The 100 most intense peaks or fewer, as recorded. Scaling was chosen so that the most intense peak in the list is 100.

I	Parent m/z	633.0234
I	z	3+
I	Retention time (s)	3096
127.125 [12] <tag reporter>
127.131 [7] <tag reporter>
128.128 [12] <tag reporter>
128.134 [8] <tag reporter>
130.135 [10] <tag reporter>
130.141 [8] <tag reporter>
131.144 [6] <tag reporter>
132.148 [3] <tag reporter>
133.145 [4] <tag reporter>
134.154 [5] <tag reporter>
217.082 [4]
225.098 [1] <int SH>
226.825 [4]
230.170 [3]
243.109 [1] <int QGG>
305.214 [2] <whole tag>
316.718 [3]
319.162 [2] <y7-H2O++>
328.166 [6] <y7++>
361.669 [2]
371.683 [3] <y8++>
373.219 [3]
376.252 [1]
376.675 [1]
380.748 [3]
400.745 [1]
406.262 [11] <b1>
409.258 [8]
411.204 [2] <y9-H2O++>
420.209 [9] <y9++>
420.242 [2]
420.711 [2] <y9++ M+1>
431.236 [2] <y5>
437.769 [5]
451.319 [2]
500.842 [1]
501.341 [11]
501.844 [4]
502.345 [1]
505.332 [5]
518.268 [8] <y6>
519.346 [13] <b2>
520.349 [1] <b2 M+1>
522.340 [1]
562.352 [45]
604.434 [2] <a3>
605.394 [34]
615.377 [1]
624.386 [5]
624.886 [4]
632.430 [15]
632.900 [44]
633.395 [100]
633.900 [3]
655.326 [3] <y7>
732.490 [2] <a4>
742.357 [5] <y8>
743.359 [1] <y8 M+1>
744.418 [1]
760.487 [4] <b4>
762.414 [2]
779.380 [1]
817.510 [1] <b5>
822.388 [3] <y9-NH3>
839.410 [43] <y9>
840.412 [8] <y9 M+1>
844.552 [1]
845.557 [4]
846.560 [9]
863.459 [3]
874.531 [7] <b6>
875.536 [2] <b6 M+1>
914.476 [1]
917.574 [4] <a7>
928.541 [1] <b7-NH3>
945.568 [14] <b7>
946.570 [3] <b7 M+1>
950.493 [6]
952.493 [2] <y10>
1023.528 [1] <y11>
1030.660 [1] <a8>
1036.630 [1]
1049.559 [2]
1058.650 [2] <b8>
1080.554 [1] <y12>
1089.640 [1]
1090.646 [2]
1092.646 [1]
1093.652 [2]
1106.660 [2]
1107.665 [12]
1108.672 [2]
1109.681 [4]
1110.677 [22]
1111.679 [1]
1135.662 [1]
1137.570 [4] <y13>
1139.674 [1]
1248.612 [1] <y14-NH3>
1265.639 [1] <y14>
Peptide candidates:
1. [TMTpro]-TLLQGGAIPSHSAGGAR [almost certain, 99%]
Modified residues: a TMTpro tag on the N-terminus
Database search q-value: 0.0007
Protein match: DNA polymerase III subunit gamma/tau (dnaX, Q6MH32)
Protein positions: 386-402
Organism: Bdellovibrio bacteriovorus

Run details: The digesting enzyme was trypsin. The instrument used was Orbitrap Fusion Lumos.